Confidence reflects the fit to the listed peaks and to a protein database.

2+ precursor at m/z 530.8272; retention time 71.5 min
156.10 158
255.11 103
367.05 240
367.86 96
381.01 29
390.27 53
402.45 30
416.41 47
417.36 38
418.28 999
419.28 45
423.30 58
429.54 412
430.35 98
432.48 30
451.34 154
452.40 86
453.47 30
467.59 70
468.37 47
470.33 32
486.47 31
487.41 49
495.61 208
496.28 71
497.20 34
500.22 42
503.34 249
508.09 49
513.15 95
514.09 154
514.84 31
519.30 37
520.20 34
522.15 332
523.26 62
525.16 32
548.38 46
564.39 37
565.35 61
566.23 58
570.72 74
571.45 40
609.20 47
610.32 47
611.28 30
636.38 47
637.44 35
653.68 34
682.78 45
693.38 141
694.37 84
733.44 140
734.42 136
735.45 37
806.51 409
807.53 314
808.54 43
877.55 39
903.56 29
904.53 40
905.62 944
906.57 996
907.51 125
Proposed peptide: (+304.21)-LFAGLVH (98%)
Mass error: -0.3 ppm | Matched intensity: 40% | Backbone bonds with an ion: 6 of 6 | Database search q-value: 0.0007 | Species: Homo sapiens | Measured neutral mass: 1059.640 Da
Ion assignments: y1 (156.10) | y2 (255.11) | a1 (390.27) | b1 (418.28) | b1 13C (419.28) | y5 (496.28) | precursor-H2O²⁺ (522.15) | b2 (565.35) | b3 (636.38) | b4 (693.38) | b5 (806.51) | a6 (877.55) | b6 (905.62)

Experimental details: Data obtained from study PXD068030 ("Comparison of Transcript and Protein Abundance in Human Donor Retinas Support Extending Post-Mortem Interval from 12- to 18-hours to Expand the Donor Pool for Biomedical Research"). Species sampled: Homo sapiens. The sample: material: retina (macular punch inferior to fovea); mixed in multiplex: post-mortem interval 12 h and 18 h, 7 donors; fraction: high pH fraction 32% acetonitrile. The digesting enzyme was trypsin. Measured on Orbitrap Eclipse (CID). Fragments were measured at unit resolution, so match them within 0.5 m/z.